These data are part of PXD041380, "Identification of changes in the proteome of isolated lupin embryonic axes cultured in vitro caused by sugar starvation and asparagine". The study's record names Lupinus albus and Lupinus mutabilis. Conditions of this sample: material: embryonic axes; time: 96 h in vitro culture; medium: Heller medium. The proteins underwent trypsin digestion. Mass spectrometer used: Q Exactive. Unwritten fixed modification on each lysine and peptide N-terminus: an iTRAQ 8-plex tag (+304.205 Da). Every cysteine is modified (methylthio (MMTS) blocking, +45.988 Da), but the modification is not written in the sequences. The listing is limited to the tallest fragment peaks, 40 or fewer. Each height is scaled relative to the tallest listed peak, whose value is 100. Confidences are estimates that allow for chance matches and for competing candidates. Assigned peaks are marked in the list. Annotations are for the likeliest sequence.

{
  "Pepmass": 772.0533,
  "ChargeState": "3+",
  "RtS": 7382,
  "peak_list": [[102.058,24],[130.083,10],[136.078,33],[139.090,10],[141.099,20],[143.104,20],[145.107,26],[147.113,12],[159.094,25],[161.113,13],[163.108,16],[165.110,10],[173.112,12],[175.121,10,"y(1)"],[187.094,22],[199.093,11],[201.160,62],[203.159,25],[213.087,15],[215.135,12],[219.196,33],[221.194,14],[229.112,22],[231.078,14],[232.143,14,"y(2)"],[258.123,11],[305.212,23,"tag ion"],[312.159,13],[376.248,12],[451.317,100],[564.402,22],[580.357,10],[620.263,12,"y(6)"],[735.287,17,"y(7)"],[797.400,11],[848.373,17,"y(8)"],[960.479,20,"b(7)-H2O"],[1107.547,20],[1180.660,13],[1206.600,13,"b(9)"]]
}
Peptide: SLAEGESVEFLIDADSDGR - 0.90
Chemical formula: C91[13C]7H156N25[15N]O38 | Calculated monoisotopic mass: 2313.1279 Da | Share of listed intensity explained: 16% | Bond coverage: 6 of 18 | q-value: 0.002 | From protein: Putative transcription factor interactor and regulator CCHC(Zn) family (Lalb_Chr01g0001721, A0A6A5PRL2) | Protein positions: 45-63 | Observed mass: 2313.138 Da | Residues whose order the peaks leave open: S1-E9, F10-L11, A14-D17